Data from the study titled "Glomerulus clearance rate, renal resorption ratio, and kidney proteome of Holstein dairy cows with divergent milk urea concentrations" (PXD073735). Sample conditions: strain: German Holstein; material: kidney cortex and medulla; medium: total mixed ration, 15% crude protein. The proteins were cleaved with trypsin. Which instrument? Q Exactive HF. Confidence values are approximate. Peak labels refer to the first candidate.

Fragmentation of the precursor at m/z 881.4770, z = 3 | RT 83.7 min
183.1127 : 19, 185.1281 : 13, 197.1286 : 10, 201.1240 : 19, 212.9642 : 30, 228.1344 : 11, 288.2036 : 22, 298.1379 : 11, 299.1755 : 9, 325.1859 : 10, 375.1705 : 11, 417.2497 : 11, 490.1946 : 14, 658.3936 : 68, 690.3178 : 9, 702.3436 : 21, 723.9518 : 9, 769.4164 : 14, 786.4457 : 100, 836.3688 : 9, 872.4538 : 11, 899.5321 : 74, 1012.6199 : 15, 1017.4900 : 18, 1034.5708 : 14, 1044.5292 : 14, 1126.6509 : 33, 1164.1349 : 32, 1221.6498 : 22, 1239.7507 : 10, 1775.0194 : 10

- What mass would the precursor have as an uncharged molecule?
  A neutral mass of 2641.409 Da follows from (m/z − 1.00728) × 3.

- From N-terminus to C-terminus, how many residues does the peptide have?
  The peptide has 23 residues.

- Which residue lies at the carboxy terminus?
  Arginine, symbol R.

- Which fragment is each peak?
  b2-18 = 183.1127, AL internal = 185.1281, b2 = 201.1240, LN internal = 228.1344, y2 = 288.2036, b3-18 = 298.1379, PYN internal = 375.1705, y3 = 417.2497, DPYN internal = 490.1946, y6 = 658.3936, b6 = 690.3178, b12(2+) = 702.3436, y7-17 = 769.4164, y7 = 786.4457, b15(2+) = 872.4538, y8 = 899.5321, y9 = 1012.6199, b9 = 1017.4900, y10 = 1126.6509, y20(2+) = 1164.1349, y21(2+) = 1221.6498, y11 = 1239.7507

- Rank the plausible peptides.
  VTDPYNDLVKEELNIIQGALELR - 0.99